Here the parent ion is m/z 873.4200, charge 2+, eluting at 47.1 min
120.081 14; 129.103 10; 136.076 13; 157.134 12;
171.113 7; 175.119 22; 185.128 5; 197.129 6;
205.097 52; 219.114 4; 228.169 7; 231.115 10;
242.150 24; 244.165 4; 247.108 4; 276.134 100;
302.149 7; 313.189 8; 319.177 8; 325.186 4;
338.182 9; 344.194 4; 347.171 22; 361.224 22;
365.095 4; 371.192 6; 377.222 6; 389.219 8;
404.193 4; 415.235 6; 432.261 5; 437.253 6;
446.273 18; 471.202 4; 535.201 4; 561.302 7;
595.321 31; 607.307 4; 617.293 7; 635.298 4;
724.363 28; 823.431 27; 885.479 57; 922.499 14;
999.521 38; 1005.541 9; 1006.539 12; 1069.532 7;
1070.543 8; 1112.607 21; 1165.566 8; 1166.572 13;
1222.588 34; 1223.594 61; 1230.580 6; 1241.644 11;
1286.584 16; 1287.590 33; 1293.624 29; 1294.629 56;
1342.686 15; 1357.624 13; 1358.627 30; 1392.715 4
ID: FGAIAGC(+57.02)M(+15.99)VVEGTVYR - very strong, 99%
PTMs: carbamidomethylation on C7 and oxidation on M8
Chemical formula: C76H120N20O23S2
Monoisotopic mass: 1744.8277 Da
Precursor mass error: -1.3 ppm
Bond coverage: 12 of 15
Residues whose order the peaks leave open: F1-G2, G6-C7, G12-T13
What each peak is:
- imm F, 120.081
- imm Y, 136.076
- y1, 175.119
- b2, 205.097
- GAI internal, 242.150
- b3, 276.134
- GAIA internal, 313.189
- y2, 338.182
- a4, 361.224
- GC(+57.02)M(+15.99) internal, 365.095
- b4, 389.219
- y3, 437.253
- y5, 595.321
- y6, 724.363
- y7, 823.431
- y8, 922.499
- y9-CH4SO, 1005.541
- y9, 1069.532
- y9 M+1, 1070.543
- y10-CH4SO, 1165.566
- y11-CH4SO, 1222.588
- y11, 1286.584
- y12-CH4SO, 1293.624
- y12, 1357.624

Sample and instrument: Digested with trypsin. Note that the data were acquired on Q Exactive Plus with HCD fragmentation.